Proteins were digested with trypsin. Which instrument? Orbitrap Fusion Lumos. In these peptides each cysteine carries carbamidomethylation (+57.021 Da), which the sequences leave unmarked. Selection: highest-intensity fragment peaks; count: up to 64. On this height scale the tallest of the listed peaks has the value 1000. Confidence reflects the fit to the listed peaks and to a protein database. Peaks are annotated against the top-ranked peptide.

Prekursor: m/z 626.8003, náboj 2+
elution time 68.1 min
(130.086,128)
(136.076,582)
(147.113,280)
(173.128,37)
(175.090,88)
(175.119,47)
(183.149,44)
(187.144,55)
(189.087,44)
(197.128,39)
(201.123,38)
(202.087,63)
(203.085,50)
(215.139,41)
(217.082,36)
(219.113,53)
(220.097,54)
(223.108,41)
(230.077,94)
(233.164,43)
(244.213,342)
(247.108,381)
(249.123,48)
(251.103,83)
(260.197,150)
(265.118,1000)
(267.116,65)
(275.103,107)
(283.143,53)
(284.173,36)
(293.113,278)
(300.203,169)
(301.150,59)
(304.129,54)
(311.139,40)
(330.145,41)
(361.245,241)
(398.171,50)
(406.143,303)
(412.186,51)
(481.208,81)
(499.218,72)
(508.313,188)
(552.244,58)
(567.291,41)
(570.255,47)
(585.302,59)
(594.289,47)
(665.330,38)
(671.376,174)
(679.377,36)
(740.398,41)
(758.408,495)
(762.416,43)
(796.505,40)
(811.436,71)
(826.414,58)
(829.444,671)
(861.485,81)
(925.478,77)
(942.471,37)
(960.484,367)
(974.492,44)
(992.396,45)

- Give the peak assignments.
  130.09 (y1-NH3); 136.08 (imm(Y)); 147.11 (y1); 175.09 (internal MA-CO); 187.14 (internal TL-CO); 197.13 (internal TL-H2O); 203.09 (internal MA); 215.14 (internal TL); 223.11 (internal SY-CO); 249.12 (internal FT); 251.10 (internal SY); 260.20 (y2); 265.12 (a2); 275.10 (b2-H2O); 283.14 (internal YF-CO); 293.11 (b2); 311.14 (internal YF); 361.25 (y3); 398.17 (internal SYF); 406.14 (b3-H2O); 412.19 (internal YFT); 499.22 (internal SYFT); 508.31 (y4); 671.38 (y5); 740.40 (y6-H2O); 758.41 (y6); 811.44 (y7-H2O); 829.44 (y7); 942.47 (y8-H2O); 960.48 (y8)

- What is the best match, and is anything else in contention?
  EYMASYFTLK
Certainty: secure, 99%

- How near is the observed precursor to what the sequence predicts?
  Using the theoretical m/z of 626.7996, one obtains an error of +1.2 ppm.

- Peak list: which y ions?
  y1, y2, y3, y4, y5, y6, y7 and y8.

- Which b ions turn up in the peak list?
  b2.